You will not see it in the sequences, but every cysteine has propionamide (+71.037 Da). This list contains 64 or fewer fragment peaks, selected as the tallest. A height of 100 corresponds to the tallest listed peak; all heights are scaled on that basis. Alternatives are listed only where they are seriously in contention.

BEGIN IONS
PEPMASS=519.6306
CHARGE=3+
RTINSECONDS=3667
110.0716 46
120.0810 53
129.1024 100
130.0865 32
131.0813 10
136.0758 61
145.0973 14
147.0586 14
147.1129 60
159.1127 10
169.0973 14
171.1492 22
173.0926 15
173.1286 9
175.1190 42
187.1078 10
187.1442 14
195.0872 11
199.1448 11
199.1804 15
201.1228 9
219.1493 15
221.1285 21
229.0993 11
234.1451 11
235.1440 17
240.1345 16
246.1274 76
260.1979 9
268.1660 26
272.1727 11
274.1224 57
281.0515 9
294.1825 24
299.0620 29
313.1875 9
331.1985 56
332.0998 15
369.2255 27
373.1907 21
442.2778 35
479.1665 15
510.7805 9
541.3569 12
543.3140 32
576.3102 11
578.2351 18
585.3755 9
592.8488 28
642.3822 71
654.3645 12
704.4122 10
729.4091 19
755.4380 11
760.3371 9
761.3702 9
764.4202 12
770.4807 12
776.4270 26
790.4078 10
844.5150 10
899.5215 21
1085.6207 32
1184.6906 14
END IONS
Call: VCVVSVEKPTLPSK (almost certain)
Mods: only the fixed ones; Elemental formula: C69H121N17O21S; Matched intensity: 44%; Bonds covered: 10 of 13; Source protein: DNA-directed RNA polymerase, mitochondrial (POLRMT, O00411); Protein positions: 412-425; Taxon: Homo sapiens; Observed mass: 1555.870 Da; Order not fixed by the main ion series: S5-V6, P9-L11
Explained peaks:
129.1024	y1-H2O
130.0865	y1-NH3
147.1129	y1
234.1451	y2
246.1274	a2
274.1224	b2
313.1875	y3-H2O
331.1985	y3
373.1907	b3
543.3140	y10++
592.8488	y11++
642.3822	y6
729.4091	y13++
770.4807	y7
899.5215	y8
1085.6207	y10
1184.6906	y11

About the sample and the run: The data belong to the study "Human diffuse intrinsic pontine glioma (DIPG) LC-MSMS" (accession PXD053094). Species: Homo sapiens. Sample details: material: anti-Flag immunoprecipitate from whole-cell lysate; extract: Flag affinity pull-down, SDS-PAGE gel bands. Protease used: trypsin. Run on Q Exactive HF, fragmented with HCD.